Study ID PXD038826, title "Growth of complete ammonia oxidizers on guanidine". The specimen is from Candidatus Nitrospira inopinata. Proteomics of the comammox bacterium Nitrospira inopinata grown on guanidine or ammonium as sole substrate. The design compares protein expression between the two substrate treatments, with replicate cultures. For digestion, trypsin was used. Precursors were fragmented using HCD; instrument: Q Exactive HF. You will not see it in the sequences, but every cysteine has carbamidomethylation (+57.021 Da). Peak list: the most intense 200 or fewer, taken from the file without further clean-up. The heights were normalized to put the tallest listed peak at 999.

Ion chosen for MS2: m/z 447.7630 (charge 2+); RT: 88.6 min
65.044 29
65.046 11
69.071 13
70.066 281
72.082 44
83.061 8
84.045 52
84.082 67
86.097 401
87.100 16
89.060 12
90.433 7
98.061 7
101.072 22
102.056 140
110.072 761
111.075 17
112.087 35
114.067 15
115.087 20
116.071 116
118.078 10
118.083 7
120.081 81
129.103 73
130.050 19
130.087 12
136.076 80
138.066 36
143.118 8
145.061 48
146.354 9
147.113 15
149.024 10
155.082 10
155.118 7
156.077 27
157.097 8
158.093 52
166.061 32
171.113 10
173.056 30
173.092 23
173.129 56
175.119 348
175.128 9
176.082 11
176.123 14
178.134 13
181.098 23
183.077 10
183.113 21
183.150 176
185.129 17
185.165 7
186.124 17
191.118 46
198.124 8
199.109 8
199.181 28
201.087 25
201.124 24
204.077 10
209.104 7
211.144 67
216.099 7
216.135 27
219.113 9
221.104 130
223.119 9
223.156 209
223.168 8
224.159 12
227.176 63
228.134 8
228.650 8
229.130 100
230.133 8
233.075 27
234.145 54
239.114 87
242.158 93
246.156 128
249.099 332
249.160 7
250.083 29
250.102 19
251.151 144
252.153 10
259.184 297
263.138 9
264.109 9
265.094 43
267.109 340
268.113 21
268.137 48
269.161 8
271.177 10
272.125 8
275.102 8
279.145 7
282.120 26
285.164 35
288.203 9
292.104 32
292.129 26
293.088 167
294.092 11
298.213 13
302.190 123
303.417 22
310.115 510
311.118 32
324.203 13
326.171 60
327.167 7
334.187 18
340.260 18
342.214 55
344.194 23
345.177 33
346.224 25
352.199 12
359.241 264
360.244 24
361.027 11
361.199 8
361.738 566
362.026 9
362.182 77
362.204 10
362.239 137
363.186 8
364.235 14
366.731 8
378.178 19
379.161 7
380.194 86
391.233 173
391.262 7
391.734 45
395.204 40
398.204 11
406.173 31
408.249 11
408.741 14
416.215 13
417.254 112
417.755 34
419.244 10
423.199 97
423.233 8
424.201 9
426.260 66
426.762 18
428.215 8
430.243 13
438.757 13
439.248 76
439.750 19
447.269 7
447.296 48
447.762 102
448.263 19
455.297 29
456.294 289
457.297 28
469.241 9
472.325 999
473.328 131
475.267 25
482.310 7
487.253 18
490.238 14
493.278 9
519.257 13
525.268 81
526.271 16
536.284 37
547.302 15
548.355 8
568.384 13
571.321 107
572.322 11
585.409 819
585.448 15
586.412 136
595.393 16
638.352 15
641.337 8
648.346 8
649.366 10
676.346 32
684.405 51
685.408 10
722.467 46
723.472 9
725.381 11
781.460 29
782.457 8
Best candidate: (+43.01)-EHILLAR
Probability: 90%
Other contenders: none
Mods: carbamylation on the N-terminus
Chemical formula: C39H67N13O11
Organism: Candidatus Nitrospira
Measured neutral mass: 893.511 Da
Stretches of unproven order: none
Peaks accounted for: 84.045 imm E-H2O | 86.097 imm L/I | 87.100 imm L/I iso1 | 102.056 imm E | 110.072 imm H | 111.075 imm H iso1 | 112.087 imm R-NH3 | 145.061 a1 | 158.093 y1-NH3 | 173.056 b1 | 175.119 y1 | 176.123 y1 iso1 | 185.129 internal LA | 199.181 internal IL-CO | 223.156 internal HI-CO | 224.159 internal HI-CO iso1 | 227.176 internal IL | 229.130 y2-NH3 | 230.133 y2-NH3 iso1 | 246.156 y2 | 251.151 internal HI | 252.153 internal HI iso1 | 282.120 a2 | 292.104 b2-H2O | 298.213 internal LLA | 310.115 b2 | 311.118 b2 iso1 | 340.260 internal ILL | 342.214 y3-NH3 | 359.241 y3 | 360.244 y3 iso1 | 361.738 y6²⁺ | 364.235 internal HIL | 395.204 a3 | 423.199 b3 | 424.201 b3 iso1 | 438.757 parent-H2O²⁺ | 439.248 parent-NH3²⁺ | 439.750 parent-NH3²⁺ iso1 | 447.762 parent²⁺ | 448.263 parent²⁺ iso1 | 455.297 y4-NH3 | 472.325 y4 | 473.328 y4 iso1 | 536.284 b4 | 568.384 y5-NH3 | 585.409 y5 | 586.412 y5 iso1 | 649.366 b5 | 722.467 y6 | 723.472 y6 iso1